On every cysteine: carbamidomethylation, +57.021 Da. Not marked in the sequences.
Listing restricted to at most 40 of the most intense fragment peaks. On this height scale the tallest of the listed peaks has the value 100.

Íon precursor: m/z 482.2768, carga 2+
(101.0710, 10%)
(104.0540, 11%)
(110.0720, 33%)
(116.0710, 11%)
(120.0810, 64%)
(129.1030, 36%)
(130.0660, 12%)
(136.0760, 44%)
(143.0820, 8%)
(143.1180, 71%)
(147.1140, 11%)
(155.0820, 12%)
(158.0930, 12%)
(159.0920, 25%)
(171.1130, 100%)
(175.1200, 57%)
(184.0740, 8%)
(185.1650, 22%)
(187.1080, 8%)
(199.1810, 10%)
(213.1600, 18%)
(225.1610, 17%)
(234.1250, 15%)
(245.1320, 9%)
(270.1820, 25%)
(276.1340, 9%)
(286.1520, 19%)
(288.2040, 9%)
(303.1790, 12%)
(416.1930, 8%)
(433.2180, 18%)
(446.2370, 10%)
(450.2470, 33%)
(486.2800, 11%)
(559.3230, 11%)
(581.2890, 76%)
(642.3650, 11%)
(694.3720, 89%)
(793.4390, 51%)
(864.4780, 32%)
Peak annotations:
* 175.1200 = y1
* 303.1790 = y2
* 450.2470 = y3
* 581.2890 = y4
* 694.3720 = y5
* 793.4390 = y6
* 864.4780 = y7
* 171.1130 = b2
* 270.1820 = b3
* 158.0930 = y1-NH3
* 286.1520 = y2-NH3
* 433.2180 = y3-NH3
* 143.1180 = a2
* 185.1650 = internal VL-CO
* 213.1600 = internal VL
* 245.1320 = internal LM
* 276.1340 = internal FQ
* 101.0710 = Imm-Q
* 104.0540 = Imm-M
* 120.0810 = Imm-F
Match: VAVLMFQR
ID confidence: 99%
Modified residues: none | Formula: C44H74N12O10S | Calculated mass: 962.5372 Da | Error: +2.0 ppm | Explained intensity: 70% | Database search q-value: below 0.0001 | Source protein: rRNA adenine N(6)-methyltransferase (NCU08968, Q7S7E6) | Protein positions: 158-165 | Organism: Neurospora crassa | Neutral mass: 962.539 Da

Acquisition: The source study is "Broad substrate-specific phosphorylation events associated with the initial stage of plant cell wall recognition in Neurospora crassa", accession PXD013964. This sample is of Neurospora crassa origin. The sample: strain: FGSC 2489; genotype: wild type; medium: Vogel's salts, pre-grown on 2% sucrose; treatment: D-xylose; dose: 2 mM; time: 2 minute. The proteins had been digested by trypsin. Acquired on Q Exactive.